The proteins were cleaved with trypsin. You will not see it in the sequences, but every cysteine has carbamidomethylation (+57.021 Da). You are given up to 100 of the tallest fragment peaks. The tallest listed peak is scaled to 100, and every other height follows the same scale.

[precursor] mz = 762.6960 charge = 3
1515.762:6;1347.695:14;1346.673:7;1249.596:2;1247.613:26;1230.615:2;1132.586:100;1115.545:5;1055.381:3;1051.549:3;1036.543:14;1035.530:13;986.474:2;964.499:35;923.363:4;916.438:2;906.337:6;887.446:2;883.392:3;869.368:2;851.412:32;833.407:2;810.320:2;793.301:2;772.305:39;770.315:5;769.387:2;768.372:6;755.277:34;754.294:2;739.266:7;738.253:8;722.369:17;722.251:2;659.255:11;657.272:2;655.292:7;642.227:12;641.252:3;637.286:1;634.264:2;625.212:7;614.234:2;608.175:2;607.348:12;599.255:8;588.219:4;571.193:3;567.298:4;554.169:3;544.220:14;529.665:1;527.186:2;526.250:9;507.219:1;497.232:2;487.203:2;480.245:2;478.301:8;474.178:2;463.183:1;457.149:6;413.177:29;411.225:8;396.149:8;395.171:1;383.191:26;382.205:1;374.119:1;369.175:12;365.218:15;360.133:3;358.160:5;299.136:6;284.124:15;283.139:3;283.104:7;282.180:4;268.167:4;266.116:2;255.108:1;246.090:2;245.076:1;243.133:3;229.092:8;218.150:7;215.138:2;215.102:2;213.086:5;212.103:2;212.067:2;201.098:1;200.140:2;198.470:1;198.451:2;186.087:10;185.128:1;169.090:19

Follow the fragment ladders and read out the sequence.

The neutral mass is 2285.066 Da for the 3+ precursor at m/z 762.6960.

The y series is read from the C-terminus and starts from water plus a proton (19.018):
y2 218.150: +199.132 = possibly A + K
y3 365.218: +147.068 = F
y4 478.301: +113.083 = L/I
y5 607.348: +129.047 = E
y6 722.369: +115.021 = D
y7 851.412: +129.043 = E
y8 964.499: +113.087 = L/I
y9 1035.530: +71.031 = A
y10 1132.586: +97.056 = P
y11 1247.613: +115.027 = D
y12 1346.673: +99.060 = V
End of the y ladder to MH+: 939.40 = unidentified residues

b ions: N-terminus first, starting mass one proton (1.007):
b 299.136: +298.129 = unidentified residues
b 413.177: +114.041 = N
b 544.220: +131.043 = M
b 772.305: +228.085 = possibly M + P, or N + N
b 869.368: +97.063 = P

Between the cleavages of b 869.368 and y 1346.673, by the precursor mass: 71.04 = A

Combined: <gap 298.129>NM<gap 228.085>PAVDPALEDELF<gap 199.132>. These steps give only the mass of each gap. Each L may be isoleucine.

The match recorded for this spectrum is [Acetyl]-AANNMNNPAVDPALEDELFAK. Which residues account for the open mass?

[Acetyl]-AAN accounts for the 298.129 gap (calc. 298.128).
NN accounts for the 228.085 gap (calc. 228.086).
AK accounts for the 199.132 gap (calc. 199.132).
The whole peptide comes to 2285.063 Da, against 2285.066 measured.

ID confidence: confident, 99%
Annotation: 185.13 int(AL) | 186.09 int(AN) | 200.14 y2-H2O | 201.10 int(NN-CO) | 212.10 int(NP) | 213.09 int(DP) | 215.10 int(VD) | 215.14 int(LE-CO) | 218.15 y2 | 229.09 int(NN) | 243.13 int(LE) | 245.08 int(ED) | 246.09 int(NM) | 268.17 int(PAV) | 282.18 int(PAL) | 283.14 int(NPA) | 284.12 int(DPA) | 299.14 b3 | 358.16 int(LED) | 360.13 int(NNM) | 365.22 y3 | 374.12 int(EDE) | 382.21 int(NPAV) | 383.19 int(PAVD) | 395.17 b4-H2O | 396.15 b4-NH3 | 411.23 int(PALE) | 413.18 b4 | 474.18 int(NNMN) | 478.30 y4 | 480.25 int(PAVDP) | 487.20 int(LEDE) | 526.25 int(PALED) | 527.19 b5-NH3 | 544.22 b5 | 607.35 y5 | 655.29 int(PALEDE) | 722.37 y6 | 754.29 b7-H2O | 755.28 b7-NH3 | 772.31 b7 | 833.41 y7-H2O | 851.41 y7 | 869.37 b8 | 923.36 b9-NH3 | 964.50 y8 | 1035.53 y9 | 1115.55 y10-NH3 | 1132.59 y10 | 1247.61 y11 | 1346.67 y12